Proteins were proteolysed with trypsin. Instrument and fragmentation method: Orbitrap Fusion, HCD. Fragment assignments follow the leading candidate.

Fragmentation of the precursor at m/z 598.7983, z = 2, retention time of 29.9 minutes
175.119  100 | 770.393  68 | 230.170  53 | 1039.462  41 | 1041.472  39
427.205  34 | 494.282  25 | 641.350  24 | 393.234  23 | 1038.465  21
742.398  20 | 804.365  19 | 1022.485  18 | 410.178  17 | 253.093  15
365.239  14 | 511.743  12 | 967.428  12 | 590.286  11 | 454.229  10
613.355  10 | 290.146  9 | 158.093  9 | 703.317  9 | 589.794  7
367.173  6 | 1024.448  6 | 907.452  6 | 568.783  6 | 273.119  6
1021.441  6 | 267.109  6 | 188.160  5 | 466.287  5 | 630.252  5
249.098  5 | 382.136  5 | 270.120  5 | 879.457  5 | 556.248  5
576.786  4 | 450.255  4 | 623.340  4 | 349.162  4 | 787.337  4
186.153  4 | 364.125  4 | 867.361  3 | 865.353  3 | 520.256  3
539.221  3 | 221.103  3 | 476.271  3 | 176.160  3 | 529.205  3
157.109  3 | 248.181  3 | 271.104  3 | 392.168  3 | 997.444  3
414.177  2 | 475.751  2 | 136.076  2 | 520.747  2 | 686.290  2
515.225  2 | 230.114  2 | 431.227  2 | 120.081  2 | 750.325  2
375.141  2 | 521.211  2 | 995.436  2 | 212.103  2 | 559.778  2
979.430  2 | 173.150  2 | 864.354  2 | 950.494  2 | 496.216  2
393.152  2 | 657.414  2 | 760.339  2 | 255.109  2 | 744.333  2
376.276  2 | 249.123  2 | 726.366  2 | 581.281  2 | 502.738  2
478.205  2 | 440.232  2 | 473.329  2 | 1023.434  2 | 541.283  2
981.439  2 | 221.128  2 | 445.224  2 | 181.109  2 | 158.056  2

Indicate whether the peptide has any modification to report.
Yes. Reportable: a TMT 6/10/11-plex tag on the N-terminus.

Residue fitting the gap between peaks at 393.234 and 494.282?
Difference 101.048, in line with threonine (T) (residue mass 101.048).

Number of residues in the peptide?
Number of residues: 7.

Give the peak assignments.
y1 175.12, y2 290.15, y3 427.21, y4 556.25, y5 703.32, y6 804.37, b1 393.23, b2 494.28, b3 641.35, b4 770.39, b5 907.45, b5^2 454.23, b6 1022.49, b6^2 511.74, y1-18 157.11, y1-17 158.09, y2-17 273.12, y3-17 410.18, y4-17 539.22, y5-17 686.29, y6-17 787.34, b2-18 476.27, b3-18 623.34, b5-18^2 445.22, b6-18^2 502.74, a1 365.24, a2 466.29, a3 613.36, a4 742.40, a5 879.46, precursor-18^2 589.79, precursor-17^2 590.29, int(TF-28) 221.13, int(EH-18) 249.10, int(TF) 249.12, int(HD) 253.09, int(EH) 267.11, int(EHD-18) 364.13, int(EHD) 382.14, int(FEH) 414.18, int(TFEH) 515.23, int(FEHD) 529.21, immonium F 120.08, immonium Y 136.08, tag ion 230.17

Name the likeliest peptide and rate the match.
[TMT6plex]-YTFEHDR
Chance of being right: 0.99
Also possible: nothing close

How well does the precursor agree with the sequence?
The theoretical value, m/z 598.7985, yields a relative error of -0.4 ppm.